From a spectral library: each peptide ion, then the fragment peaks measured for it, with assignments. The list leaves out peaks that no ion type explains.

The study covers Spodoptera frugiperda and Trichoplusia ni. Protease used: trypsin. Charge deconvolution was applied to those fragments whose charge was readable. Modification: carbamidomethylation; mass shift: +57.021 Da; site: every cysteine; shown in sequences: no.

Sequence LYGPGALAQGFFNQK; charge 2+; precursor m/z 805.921
1) 120.081,52 <F immonium>
2) 127.087,22 <int GP-CO>
3) 129.102,45 <y1-H2O>
4) 130.086,24 <y1-NH3>
5) 136.076,100 <Y immonium>
6) 147.113,37 <y1>
7) 155.082,36 <int GP>
8) 212.103,31 <int GPG>
9) 226.119,58 <int PGA>
10) 249.160,72 <a2>
11) 258.145,40 <y2-NH3>
12) 277.155,18 <b2>
13) 283.140,36 <int GPGA>
14) 339.203,19 <int PGAL>
15) 372.188,23 <y3-NH3>
16) 389.213,40 <y3>
17) 536.285,42 <y4>
18) 851.405,41 <y7-NH3>
19) 868.433,24 <y7>
20) 939.468,90 <y8>
21) 1052.553,50 <y9>
22) 1180.614,26 <y11>
23) 1277.660,36 <y12>
24) 1334.686,21 <y13>
Probability: 99%

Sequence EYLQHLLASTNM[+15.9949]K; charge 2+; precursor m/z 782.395
1) 110.072,56 <H immonium>
2) 129.102,59 <y1-H2O>
3) 130.086,19 <y1-NH3>
4) 136.076,23 <Y immonium>
5) 147.113,32 <y1>
6) 230.150,22 <y2-CH4SO>
7) 242.150,18 <int LQ>
8) 251.150,27 <int HL>
9) 265.119,100 <a2>
10) 275.103,21 <b2-H2O>
11) 293.113,91 <b2>
12) 294.148,28 <y2>
13) 344.193,15 <y3-CH4SO>
14) 379.209,20 <int LQH>
15) 388.186,22 <b3-H2O>
16) 406.197,19 <b3>
17) 408.193,16 <y3>
18) 532.273,28 <y5-CH4SO>
19) 596.270,22 <y5>
20) 603.310,40 <y6-CH4SO>
21) 643.320,20 <a5>
22) 653.302,28 <b5-H2O>
23) 667.307,26 <y6>
24) 671.314,33 <b5>
25) 716.395,57 <y7-CH4SO>
26) 766.385,23 <b6-H2O>
27) 780.392,32 <y7>
28) 784.398,37 <b6>
29) 829.477,42 <y8-CH4SO>
30) 879.470,17 <b7-H2O>
31) 893.476,22 <y8>
32) 897.482,20 <b7>
33) 966.536,58 <y9-CH4SO>
34) 968.521,18 <b8>
35) 1030.534,21 <y9>
Probability: 99%